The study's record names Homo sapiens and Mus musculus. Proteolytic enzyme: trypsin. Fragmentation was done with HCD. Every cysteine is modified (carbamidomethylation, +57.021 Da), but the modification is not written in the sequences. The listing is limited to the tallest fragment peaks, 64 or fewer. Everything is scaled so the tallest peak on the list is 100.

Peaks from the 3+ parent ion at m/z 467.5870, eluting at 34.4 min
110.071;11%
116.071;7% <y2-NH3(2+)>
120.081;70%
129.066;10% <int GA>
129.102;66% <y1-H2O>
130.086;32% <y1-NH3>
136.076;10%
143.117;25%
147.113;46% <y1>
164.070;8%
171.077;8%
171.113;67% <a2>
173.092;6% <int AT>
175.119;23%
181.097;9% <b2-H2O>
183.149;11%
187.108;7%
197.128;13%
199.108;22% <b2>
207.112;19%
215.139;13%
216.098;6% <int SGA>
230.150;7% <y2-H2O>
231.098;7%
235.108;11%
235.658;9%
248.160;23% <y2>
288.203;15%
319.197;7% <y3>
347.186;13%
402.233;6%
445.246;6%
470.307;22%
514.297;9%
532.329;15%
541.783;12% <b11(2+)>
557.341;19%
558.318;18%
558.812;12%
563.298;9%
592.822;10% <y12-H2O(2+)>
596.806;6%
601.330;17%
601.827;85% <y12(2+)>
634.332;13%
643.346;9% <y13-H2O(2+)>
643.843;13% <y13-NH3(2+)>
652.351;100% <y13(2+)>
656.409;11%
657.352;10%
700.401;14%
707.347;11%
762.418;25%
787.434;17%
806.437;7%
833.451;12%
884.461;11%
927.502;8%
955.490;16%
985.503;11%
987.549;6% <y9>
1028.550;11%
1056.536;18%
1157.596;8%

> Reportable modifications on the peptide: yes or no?
Nope.

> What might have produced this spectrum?
PTSGALDRVANATK (prob. 99%)

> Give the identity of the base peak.
mz=652.351; ion=y13(2+); description=the last 13 residues (TSGALDRVANATK), charge 2+

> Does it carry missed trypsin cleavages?
Uncut after R8; total 1.

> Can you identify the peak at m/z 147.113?
You are looking at y1 at m/z 147.113, which corresponds to the last residue (K), charge 1+.